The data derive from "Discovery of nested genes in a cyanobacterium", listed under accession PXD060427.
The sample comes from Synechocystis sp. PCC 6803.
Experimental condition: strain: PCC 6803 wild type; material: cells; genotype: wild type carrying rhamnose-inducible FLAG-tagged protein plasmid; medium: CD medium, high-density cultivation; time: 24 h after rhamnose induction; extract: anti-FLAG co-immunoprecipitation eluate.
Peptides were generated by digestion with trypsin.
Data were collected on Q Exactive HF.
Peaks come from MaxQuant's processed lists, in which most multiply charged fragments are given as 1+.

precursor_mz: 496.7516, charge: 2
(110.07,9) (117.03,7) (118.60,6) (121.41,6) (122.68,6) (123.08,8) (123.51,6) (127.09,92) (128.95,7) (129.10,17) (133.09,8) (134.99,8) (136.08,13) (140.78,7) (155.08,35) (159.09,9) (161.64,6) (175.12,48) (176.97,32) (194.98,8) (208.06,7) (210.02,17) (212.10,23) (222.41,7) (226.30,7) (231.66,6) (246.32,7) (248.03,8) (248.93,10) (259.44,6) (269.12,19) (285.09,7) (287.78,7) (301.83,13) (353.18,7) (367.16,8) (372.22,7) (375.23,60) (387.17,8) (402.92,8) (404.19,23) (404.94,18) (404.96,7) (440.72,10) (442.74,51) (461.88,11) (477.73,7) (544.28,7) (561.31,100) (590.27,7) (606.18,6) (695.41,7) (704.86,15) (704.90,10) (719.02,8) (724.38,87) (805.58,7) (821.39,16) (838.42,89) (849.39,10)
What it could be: {"GPNYWSIR": 0.99}
Modifications: none; Elemental formula: C46H65N13O12; Theoretical neutral mass: 991.4876 Da; Explained intensity: 56%; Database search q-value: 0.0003; Source protein: Cyanophycin synthetase (cphA, P73833); Location: 11-18; Observed mass: 991.489 Da; Order taken from the database: G1-P2, S6-I7
Matched peaks: 127.09 is a2, 136.08 is imm(Y), 155.08 is b2, 159.09 is imm(W), 175.12 is y1, 212.10 is internal-PN, 269.12 is b3, 375.23 is y3, 544.28 is y4-NH3, 561.31 is y4, 724.38 is y5, 821.39 is y6-NH3, 838.42 is y6